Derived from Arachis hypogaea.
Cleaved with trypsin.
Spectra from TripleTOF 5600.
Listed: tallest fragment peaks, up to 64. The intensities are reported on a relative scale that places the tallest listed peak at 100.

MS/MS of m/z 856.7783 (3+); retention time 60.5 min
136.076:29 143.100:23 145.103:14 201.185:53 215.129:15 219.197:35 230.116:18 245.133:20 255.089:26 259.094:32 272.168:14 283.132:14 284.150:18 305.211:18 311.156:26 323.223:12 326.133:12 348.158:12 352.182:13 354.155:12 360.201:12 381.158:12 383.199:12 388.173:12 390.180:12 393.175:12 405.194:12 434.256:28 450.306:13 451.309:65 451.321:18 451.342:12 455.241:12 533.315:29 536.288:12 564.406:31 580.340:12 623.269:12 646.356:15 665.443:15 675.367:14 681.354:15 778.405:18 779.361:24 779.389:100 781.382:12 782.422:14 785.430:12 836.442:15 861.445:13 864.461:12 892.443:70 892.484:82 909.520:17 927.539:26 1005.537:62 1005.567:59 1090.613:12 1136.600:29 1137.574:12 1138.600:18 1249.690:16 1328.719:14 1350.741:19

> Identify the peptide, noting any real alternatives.
(+304.21)-EVMDLIMITQYFDTIK(+304.21)
Reliability: 99%

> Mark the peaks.
imm Y = 136.076, tag ion = 305.211, int(TQY) = 393.175, b1+ = 434.256, y1+ = 451.321, b2+ = 533.315, y2+ = 564.406, b3-H2O+ = 646.356, y3+ = 665.443, b4+ = 779.389, y10++ = 782.422, b5+ = 892.484, y5-H2O+ = 909.520, y5+ = 927.539, b6+ = 1005.567, y6+ = 1090.613, b7+ = 1136.600, b8+ = 1249.690, b9+ = 1350.741

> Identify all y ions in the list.
y1, y2, y3, y5, y6 and y10.

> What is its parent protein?
Band 7 domain-containing protein (Ahy_A05g023870, A0A445D4Q6), residues 234 to 249; it is shared, with other genes numbering 2.